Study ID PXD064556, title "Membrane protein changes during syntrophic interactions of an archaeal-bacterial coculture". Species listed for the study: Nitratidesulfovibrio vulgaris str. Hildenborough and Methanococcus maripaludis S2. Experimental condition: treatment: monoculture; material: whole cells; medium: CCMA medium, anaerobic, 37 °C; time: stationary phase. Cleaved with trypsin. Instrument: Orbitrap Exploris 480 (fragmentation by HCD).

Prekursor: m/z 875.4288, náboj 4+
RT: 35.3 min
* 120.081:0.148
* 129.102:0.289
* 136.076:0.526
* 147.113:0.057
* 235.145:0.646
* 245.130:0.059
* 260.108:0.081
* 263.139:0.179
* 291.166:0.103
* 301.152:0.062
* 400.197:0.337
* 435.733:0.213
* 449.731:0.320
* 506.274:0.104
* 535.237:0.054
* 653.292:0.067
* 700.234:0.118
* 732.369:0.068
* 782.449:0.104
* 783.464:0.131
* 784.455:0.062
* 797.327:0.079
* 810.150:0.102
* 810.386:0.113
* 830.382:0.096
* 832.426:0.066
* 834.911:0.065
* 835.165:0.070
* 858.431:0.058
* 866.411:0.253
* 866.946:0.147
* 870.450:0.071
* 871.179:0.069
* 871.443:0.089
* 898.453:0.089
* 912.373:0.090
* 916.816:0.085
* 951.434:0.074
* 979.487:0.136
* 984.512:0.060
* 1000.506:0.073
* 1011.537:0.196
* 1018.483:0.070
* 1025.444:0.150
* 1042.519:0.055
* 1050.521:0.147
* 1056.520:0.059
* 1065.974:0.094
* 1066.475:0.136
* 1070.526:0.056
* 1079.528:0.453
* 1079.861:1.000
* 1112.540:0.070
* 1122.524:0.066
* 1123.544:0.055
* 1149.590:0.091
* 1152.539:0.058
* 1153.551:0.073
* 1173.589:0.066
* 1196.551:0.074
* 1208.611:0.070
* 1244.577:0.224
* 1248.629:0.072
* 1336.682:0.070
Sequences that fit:
  RLYHDNVLPFLTQEFDGEQYYRYDSTTK, probability 90%
PTMs: none
Matched intensity: 35%
Cleavages seen: 7 of 27
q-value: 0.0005
Protein: Anaerobic Ribonucleoside-triphosphate reductase (nrdD, Q6M0P2)
Protein positions: 520-547
Protein's organism: Methanococcus maripaludis
Measured neutral mass: 3497.686 Da
Order taken from the database: R1-N6, P9-F10, T12-Q19, Y20-T27
Fragment ions:
- y1, 147.11
- y9, 1196.55
- y17^2, 1065.97
- y18^2, 1122.52
- y20^2, 1244.58
- b6^2, 400.20
- b7, 898.45
- b7^2, 449.73
- b8, 1011.54
- b8^2, 506.27
- y1-18, 129.10
- b18-17^2, 1079.53
- prec-17^4, 871.18
- immonium F, 120.08
- immonium Y, 136.08
- y17^2 isotope, 1066.48